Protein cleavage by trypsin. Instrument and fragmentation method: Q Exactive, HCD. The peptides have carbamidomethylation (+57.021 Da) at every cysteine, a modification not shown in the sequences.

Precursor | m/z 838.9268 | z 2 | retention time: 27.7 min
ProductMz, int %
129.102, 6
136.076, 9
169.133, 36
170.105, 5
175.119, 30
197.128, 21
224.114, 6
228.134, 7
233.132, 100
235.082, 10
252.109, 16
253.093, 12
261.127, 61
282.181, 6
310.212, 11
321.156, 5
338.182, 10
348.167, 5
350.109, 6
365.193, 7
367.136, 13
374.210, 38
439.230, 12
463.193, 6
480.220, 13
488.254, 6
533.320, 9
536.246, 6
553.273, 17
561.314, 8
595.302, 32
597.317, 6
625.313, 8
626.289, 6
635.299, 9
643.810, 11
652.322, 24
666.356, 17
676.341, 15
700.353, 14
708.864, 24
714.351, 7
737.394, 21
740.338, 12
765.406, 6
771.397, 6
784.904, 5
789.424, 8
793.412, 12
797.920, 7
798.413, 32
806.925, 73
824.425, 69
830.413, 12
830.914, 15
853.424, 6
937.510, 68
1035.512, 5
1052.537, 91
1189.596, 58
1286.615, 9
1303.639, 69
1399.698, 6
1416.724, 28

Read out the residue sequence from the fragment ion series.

The precursor at m/z 838.9268 with charge 2+ has a neutral mass of 1675.839 Da.

Series: y; read from: C-terminus; start: water plus a proton (19.018):
y1 175.119: +156.101 = R
y2 338.182: +163.063 = Y
y3 439.230: +101.048 = T
y4 553.273: +114.043 = N
y5 666.356: +113.083 = L/I
y6 737.394: +71.038 = A
y7 824.425: +87.031 = S
y8 937.510: +113.085 = L/I
y9 1052.537: +115.027 = perhaps D
y10 1189.596: +137.059 = H
y11 1303.639: +114.043 = N
y12 1416.724: +113.085 = L/I
Mass difference, last y ion to MH+: 260.12 = a gap, perhaps L/I + M(+15.99), or P + Y

b ladder from the N-terminus, baseline proton = 1.007:
b2 261.127: +260.120 = a gap, perhaps L/I + M(+15.99), or P + Y
b3 374.210: +113.083 = L/I
b4 488.254: +114.044 = N
b5 625.313: +137.059 = H
b6 740.338: +115.025 = perhaps D
b7 853.424: +113.086 = L/I

These singly charged ions give only part of the sequence: [260.120]LNH[115.025]LSALNTYR. Each L may be isoleucine.

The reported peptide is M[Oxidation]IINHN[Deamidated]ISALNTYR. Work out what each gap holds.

260.120 = M[Oxidation]I (calculated 260.119)
115.025 = N[Deamidated] (calculated 115.027)
The peptide's calculated mass is 1675.835 Da.

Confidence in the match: firm, 99%
Peak assignments: 175.12: y1; 338.18: y2; 439.23: y3; 553.27: y4; 666.36: y5; 737.39: y6; 824.43: y7; 937.51: y8; 1052.54: y9; 1189.60: y10; 595.30: y10++; 1303.64: y11; 652.32: y11++; 1416.72: y12; 708.86: y12++; 765.41: y13++; 261.13: b2; 374.21: b3; 488.25: b4; 625.31: b5; 740.34: b6; 853.42: b7; 321.16: y2-NH3; 536.25: y4-NH3; 1035.51: y9-NH3; 1286.62: y11-NH3; 643.81: y11-NH3++; 1399.70: y12-NH3; 700.35: y12-NH3++; 197.13: b2-CH4SO; 310.21: b3-CH4SO; 561.31: b5-CH4SO; 676.34: b6-CH4SO; 789.42: b7-CH4SO; 233.13: a2; 597.32: a5; 806.93: p-CH4SO++; 830.41: p-NH3++; 224.11: NH-CO internal; 228.13: IN internal; 252.11: NH internal; 253.09: HN[Deamidated] internal; 365.19: INH internal; 367.14: NHN[Deamidated] internal; 480.22: INHN[Deamidated] internal; 136.08: Imm-Y; 830.91: p-NH3++ isotope